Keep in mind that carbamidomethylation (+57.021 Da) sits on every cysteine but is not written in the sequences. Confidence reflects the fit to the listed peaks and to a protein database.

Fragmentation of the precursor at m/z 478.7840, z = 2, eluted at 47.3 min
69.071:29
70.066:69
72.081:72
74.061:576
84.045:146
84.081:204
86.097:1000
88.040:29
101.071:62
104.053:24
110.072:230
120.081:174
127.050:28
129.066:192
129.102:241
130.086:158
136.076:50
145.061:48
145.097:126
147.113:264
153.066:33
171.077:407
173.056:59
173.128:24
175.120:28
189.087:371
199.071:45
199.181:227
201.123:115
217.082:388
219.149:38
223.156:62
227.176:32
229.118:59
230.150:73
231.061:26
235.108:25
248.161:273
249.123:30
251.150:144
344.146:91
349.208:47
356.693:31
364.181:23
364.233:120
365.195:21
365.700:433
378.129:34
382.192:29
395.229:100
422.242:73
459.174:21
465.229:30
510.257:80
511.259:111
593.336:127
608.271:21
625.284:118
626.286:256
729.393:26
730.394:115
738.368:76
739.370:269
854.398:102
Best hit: LLHLMTTK
Certainty: 99%
Mods: none; Elemental formula: C43H77N11O11S; Monoisotopic mass: 955.5525 Da; Explained intensity: 50%; Bond coverage: 6 of 7; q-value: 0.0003; From protein: Thioredoxin family protein (PBR_1067, D8DUP7); Residues: 83-90; Taxon: Segatella baroniae; Residues the ladder does not order: L4-M5
Peak identities: 86.097 L/I immonium; 74.061 T immonium; 365.700 y(6)^2+; 248.161 y(2); 147.113 y(1); 129.102 y(1)-H2O; 110.072 H immonium; 199.181 a(2); 84.081 K-NH3 immonium; 130.086 y(1)-NH3; 593.336 y(5); 364.233 b(3); 730.394 y(6); 230.150 y(2)-H2O; 422.242 y(7)^2+; 349.208 y(3); 227.176 b(2); 356.693 y(6)-H2O^2+; 382.192 internal HLM; 104.053 M immonium
Likely interfering peptide: TDIDDFTK, 2+, precursor 477.72. Ions: 217.082 b(2); 395.229 y(3); 510.257 y(4); 625.284 y(5); 738.368 y(6)

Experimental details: Taxonomy: Segatella baroniae B14. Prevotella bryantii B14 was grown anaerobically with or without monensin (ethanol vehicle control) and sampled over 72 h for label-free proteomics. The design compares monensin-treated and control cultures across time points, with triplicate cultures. Recorded for this sample: strain: B14; material: cells; medium: M2-B. Digestion of the proteins employed trypsin. Which instrument and fragmentation? Q Exactive HF and HCD.